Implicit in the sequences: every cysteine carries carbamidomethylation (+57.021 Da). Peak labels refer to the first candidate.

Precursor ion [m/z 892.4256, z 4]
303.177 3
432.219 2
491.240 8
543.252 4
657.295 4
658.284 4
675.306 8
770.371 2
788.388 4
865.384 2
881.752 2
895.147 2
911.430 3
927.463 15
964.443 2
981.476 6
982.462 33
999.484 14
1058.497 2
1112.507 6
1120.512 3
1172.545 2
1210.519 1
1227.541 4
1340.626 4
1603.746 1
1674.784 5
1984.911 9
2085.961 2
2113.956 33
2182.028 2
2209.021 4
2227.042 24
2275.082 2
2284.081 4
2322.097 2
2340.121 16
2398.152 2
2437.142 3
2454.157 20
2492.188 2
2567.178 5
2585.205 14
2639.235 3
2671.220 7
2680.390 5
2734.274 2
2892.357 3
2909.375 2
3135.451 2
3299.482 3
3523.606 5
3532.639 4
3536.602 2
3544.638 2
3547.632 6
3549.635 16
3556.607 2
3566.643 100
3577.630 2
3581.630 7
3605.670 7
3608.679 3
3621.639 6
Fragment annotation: {"303.177": "y2 +QR", "432.219": "y3 +E", "675.306": "y5 +NE", "788.388": "y6 +L", "999.484": "y8 +PN", "1227.541": "y10 +N(-nh3)M", "1340.626": "y11 +L", "982.462": "y16^2", "1603.746": "b14", "1674.784": "b15 +A", "911.430": "b16^2 +F", "1984.911": "b17 +Y", "2113.956": "b18 +E", "2227.042": "b19 +I", "2340.121": "b20 +L", "2437.142": "b21 +N(-nh3)", "2892.357": "b25", "3135.451": "b27 +NE", "543.252": "y4-H2O", "657.295": "y5-H2O", "658.284": "y5-NH3", "981.476": "y8-H2O", "491.240": "y8-H2O^2", "1112.507": "y9-H2O", "1210.519": "y10-NH3", "2209.021": "b19-H2O", "2322.097": "b20-H2O", "2085.961": "a18", "3566.643": "parent"}
Peptide: ADAQQNKFNKDQQSAFYEILN(-nh3)MPNLNEEQR
ID confidence: 35%
Competing matches: something unlisted (65%)
Precursor neutral mass: 3565.673 Da

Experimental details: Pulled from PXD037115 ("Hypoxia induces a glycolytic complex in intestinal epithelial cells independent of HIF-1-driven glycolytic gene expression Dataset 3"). Sample origin: Homo sapiens. Experimental condition: strain: Caco-2; material: cells. Digestion: trypsin. Instrument for these spectra: Q Exactive. Fragments with a clear isotope pattern were recalculated as singly charged ions.